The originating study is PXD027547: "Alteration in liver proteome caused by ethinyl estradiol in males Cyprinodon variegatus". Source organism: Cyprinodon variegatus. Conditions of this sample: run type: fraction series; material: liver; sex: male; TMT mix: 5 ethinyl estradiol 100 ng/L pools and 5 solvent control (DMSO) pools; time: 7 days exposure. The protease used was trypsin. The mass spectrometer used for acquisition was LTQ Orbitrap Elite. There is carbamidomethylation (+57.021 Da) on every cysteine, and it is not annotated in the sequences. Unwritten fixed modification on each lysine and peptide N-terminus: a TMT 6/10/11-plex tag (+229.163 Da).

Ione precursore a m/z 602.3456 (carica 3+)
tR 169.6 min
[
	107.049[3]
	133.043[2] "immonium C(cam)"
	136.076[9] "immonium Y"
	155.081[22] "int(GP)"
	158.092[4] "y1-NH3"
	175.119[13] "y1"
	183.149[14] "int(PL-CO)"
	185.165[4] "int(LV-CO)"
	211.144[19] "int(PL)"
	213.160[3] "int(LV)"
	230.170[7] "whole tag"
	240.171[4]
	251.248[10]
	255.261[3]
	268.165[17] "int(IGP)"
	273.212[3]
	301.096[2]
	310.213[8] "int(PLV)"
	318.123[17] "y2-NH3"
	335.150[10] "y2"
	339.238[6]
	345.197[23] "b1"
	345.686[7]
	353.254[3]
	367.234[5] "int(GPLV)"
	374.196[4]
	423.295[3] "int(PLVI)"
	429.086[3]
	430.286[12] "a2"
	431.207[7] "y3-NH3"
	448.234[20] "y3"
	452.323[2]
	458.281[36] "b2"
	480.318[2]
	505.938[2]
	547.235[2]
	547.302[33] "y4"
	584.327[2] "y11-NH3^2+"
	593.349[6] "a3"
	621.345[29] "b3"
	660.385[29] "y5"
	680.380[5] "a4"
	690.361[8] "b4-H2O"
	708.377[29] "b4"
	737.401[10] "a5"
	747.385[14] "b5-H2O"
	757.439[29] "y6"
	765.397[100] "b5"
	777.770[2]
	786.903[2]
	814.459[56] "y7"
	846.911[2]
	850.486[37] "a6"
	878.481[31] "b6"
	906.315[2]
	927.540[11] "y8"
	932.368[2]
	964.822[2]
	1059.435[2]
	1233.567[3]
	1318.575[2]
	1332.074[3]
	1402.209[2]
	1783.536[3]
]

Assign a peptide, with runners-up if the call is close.
DLYSGLIGPLVICR, 98%

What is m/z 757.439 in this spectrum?
m/z 757.439 corresponds to y6, i.e. the last 6 residues (PLVICR), charge 1+.